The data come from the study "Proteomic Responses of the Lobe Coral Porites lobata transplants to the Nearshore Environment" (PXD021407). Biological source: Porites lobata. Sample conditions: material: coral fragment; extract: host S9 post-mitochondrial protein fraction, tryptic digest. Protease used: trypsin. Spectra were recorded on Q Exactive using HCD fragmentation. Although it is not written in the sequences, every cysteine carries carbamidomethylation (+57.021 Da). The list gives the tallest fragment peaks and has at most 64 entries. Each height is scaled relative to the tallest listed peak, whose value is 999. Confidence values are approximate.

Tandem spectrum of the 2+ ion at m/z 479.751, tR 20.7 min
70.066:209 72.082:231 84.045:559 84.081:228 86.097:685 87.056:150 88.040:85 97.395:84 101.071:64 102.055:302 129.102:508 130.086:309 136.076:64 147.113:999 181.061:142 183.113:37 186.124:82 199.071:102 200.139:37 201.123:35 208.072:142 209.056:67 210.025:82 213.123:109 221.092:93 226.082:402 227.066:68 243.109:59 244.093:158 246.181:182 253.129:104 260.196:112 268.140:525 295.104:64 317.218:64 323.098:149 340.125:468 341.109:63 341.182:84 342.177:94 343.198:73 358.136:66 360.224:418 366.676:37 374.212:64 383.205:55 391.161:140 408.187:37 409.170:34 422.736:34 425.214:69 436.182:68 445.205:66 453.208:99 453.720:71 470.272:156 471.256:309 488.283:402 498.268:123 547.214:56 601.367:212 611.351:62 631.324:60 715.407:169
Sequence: ENNLQNVK (prob. 99%)
Mods: none
Formula: C39H67N13O15
Theoretical neutral mass: 957.4880 Da
Explained intensity: 68%
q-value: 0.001
Source protein: VWFA domain-containing protein (PLOB_00009180, A0ABN8QPX3)
Protein positions: 96-103
Species: Porites lobata
Precursor neutral mass: 957.487 Da
Order not fixed by the main ion series: E1-N2
Matched peaks:
- imm(V), 72.082
- imm(E-H2O), 84.045
- imm(K-NH3), 84.081
- imm(L/I), 86.097
- imm(N), 87.056
- imm(Q), 101.071
- a1, 102.055
- y1-H2O, 129.102
- y1-NH3, 130.086
- y1, 147.113
- b2-H2O, 226.082
- b2-NH3, 227.066
- int. QN, 243.109
- b2, 244.093
- y2, 246.181
- b3-H2O, 340.125
- b3-NH3, 341.109
- int. NNL, 342.177
- y3-NH3, 343.198
- b3, 358.136
- y3, 360.224
- b4-H2O, 453.208
- y4-H2O, 470.272
- y4-NH3, 471.256
- y4, 488.283
- y5, 601.367
- y6, 715.407